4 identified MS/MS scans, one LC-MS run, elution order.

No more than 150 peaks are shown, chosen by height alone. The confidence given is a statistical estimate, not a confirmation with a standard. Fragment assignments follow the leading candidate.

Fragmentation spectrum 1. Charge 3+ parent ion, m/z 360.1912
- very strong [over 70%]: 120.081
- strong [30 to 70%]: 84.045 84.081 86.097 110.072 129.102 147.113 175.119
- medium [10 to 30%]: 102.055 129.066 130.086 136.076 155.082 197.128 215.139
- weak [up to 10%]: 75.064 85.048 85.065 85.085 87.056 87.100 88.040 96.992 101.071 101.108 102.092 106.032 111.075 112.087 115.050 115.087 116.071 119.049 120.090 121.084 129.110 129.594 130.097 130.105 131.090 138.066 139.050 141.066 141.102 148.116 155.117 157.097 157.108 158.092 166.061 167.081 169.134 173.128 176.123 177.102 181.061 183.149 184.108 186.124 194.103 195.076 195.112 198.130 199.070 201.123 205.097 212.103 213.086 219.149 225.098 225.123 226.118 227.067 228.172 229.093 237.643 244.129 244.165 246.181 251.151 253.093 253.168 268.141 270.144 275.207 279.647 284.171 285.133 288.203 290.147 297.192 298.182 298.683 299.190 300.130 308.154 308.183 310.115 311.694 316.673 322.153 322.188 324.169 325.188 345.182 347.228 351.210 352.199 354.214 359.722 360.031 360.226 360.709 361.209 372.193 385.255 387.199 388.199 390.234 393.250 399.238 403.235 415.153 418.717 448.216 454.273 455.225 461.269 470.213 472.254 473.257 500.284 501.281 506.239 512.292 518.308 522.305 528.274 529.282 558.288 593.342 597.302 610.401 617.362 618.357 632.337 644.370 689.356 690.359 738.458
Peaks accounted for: 120.08 -> imm(F), 86.10 -> imm(L/I), 129.10 -> y1-H2O, 84.08 -> imm(K-NH3), 84.05 -> imm(E-H2O), 147.11 -> y1, 130.09 -> y1-NH3, 102.06 -> a1, 215.14 -> a2, 689.36 -> y7, 275.21 -> y2, 345.18 -> y7^2+, 87.06 -> imm(N), 121.08 -> imm(F) isotope, 88.04 -> imm(D), 87.10 -> imm(L/I) isotope, 690.36 -> y7 isotope, 461.27 -> y4, 85.05 -> imm(E-H2O) isotope, 85.09 -> imm(K-NH3) isotope, 101.11 -> imm(K), 372.19 -> b3-H2O, 229.09 -> internal GGN, 418.72 -> y8^2+, 632.34 -> y6, 279.65 -> y5-NH3^2+, 148.12 -> y1 isotope, 225.12 -> b2-H2O, 316.67 -> y6^2+, 558.29 -> y5-NH3, 390.23 -> y3, 308.15 -> y6-NH3^2+, 131.09 -> y1-NH3 isotope, 129.59 -> y2-NH3^2+, 300.13 -> internal GGNA
Call: EIFGGNADKK
Posterior probability: 99%
Precursor error: +5.8 ppm
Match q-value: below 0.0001
Neutral mass: 1077.552 Da

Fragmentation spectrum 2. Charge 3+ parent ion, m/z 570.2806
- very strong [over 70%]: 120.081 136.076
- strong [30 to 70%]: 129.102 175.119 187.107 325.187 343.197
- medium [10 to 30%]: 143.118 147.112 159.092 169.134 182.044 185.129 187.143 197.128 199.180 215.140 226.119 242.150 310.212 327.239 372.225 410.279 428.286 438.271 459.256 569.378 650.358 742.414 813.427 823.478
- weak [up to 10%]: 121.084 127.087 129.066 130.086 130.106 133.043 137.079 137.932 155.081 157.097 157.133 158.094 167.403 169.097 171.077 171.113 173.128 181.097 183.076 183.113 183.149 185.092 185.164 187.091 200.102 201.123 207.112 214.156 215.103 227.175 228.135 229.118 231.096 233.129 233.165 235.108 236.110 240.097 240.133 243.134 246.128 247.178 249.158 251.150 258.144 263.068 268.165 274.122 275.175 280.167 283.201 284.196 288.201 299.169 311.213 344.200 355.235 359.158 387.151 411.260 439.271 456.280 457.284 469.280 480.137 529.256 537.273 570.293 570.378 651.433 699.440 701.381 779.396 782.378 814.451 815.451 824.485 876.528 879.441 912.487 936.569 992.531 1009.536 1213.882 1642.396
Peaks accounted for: 120.08 -> imm(F), 187.11 -> a2, 129.10 -> y1-H2O, 372.23 -> y3, 147.11 -> y1, 459.26 -> y4, 215.10 -> b2, 537.27 -> y9-NH3^2+, 121.08 -> imm(F) isotope, 130.09 -> y1-NH3, 258.14 -> y2-NH3, 701.38 -> y6, 130.11 -> y1-H2O isotope, 275.18 -> y2
Call: DVSSTEEFLELSPQK
Posterior probability: 99%
Precursor error: -0.2 ppm
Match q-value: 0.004
Neutral mass: 1707.820 Da
Likely interfering peptide: KASVVTLPVYLNFTR, charge 3, m/z 570.00; its peaks: 175.12 -> y1, 650.36 -> y5, 699.44 -> b7, 813.43 -> y6, 912.49 -> y7

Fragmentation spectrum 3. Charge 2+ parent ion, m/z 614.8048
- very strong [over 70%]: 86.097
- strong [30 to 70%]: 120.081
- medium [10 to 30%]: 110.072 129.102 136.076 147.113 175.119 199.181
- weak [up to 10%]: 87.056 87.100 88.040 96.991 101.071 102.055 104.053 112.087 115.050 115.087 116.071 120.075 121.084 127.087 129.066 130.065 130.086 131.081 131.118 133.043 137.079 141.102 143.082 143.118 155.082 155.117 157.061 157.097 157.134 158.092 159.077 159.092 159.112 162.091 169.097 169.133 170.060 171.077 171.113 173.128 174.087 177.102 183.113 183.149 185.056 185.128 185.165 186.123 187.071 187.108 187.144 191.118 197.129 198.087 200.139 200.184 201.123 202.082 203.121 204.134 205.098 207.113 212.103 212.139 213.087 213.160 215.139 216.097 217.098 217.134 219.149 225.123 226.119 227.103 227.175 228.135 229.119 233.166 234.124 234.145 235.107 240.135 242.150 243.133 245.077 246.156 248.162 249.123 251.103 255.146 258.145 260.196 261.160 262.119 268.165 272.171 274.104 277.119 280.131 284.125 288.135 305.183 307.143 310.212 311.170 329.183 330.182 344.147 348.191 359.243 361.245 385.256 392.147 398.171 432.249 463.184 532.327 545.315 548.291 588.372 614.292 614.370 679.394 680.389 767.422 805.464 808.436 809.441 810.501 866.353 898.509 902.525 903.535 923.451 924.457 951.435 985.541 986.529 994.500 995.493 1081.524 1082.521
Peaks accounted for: 86.10 -> imm(L/I), 120.08 -> imm(F), 175.12 -> y1, 102.06 -> imm(E), 207.11 -> a2, 272.17 -> y2, 217.10 -> b2-H2O, 679.39 -> y5, 87.10 -> imm(L/I) isotope, 994.50 -> y8, 808.44 -> y6, 532.33 -> y4, 255.15 -> y2-NH3, 923.45 -> y7, 1081.52 -> y9, 235.11 -> b2, 121.08 -> imm(F) isotope, 385.26 -> y3, 159.08 -> internal SA, 245.08 -> internal DE, 1082.52 -> y9 isotope, 261.16 -> internal FI, 233.17 -> internal FI-CO, 187.07 -> internal AD, 112.09 -> imm(R-NH3), 277.12 -> internal EF, 809.44 -> y6 isotope, 249.12 -> internal EF-CO, 88.04 -> imm(D), 288.14 -> b3-H2O, 924.46 -> y7 isotope, 274.10 -> internal SAD, 392.15 -> internal DEF, 131.08 -> internal SA-CO, 158.09 -> y1-NH3, 463.18 -> internal ADEF
Call: FSADEFFIPR
Posterior probability: 99%
Precursor error: +2.1 ppm
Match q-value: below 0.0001
Neutral mass: 1227.595 Da

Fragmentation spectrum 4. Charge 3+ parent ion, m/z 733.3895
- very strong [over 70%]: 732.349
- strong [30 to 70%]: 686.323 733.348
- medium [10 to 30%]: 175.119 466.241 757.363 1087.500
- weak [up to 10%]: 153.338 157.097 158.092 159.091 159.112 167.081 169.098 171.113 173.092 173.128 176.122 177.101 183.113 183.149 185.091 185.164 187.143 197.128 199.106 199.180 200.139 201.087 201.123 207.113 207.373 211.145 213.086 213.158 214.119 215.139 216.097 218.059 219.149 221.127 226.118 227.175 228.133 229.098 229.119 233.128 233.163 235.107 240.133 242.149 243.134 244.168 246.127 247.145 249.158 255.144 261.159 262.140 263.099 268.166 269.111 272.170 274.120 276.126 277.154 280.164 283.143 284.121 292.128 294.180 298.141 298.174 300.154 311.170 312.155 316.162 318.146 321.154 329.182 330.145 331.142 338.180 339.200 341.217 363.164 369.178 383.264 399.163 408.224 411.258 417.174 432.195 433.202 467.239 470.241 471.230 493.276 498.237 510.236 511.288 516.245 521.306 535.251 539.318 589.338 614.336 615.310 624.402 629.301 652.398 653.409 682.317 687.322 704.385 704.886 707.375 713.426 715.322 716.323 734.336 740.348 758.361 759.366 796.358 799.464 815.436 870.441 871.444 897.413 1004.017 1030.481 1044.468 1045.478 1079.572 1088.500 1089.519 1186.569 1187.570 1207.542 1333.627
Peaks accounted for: 686.32 -> y6, 757.36 -> y7, 1087.50 -> y10, 175.12 -> y1, 466.24 -> y4, 1088.50 -> y10 isotope, 629.30 -> y5, 687.32 -> y6 isotope, 870.44 -> y8, 758.36 -> y7 isotope, 298.17 -> internal PSL, 1333.63 -> y12, 280.16 -> internal PSL-H2O, 539.32 -> internal PSLIAG, 242.15 -> internal IAG, 1030.48 -> y9, 759.37 -> y7 2nd isotope, 321.15 -> y2-NH3, 1187.57 -> y11 isotope, 511.29 -> b6, 1186.57 -> y11, 311.17 -> b4, 871.44 -> y8 isotope, 331.14 -> internal GC[Carbamidomethyl]L, 292.13 -> internal AGY, 411.26 -> internal PSLI, 338.18 -> y2, 493.28 -> b6-H2O, 158.09 -> y1-NH3, 214.12 -> b3, 176.12 -> y1 isotope
Call: GGVPSLIAGLFVGC[Carbamidomethyl]LAGYGAYR
Posterior probability: 99%
Precursor error: +5.1 ppm
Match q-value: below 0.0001
Neutral mass: 2197.147 Da

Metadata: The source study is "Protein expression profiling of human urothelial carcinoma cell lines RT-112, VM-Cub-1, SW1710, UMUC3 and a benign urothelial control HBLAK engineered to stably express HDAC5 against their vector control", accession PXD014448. Species: Homo sapiens. Cells lysed in urea/thiourea/CHAPS buffer, proteins stacked in acrylamide gel, in-gel trypsin digestion; label-free LC-MS on Ultimate 3000 RSLC with 2 h gradient and Q Exactive Plus, data-dependent top10; MaxQuant LFQ. Conditions of this sample: strain: RT-112; material: cultured cells; genotype: empty vector control; health: urothelial carcinoma; medium: DMEM GlutaMAX with 10% fetal calf serum. The digest was prepared with trypsin. Fragmentation was done with HCD.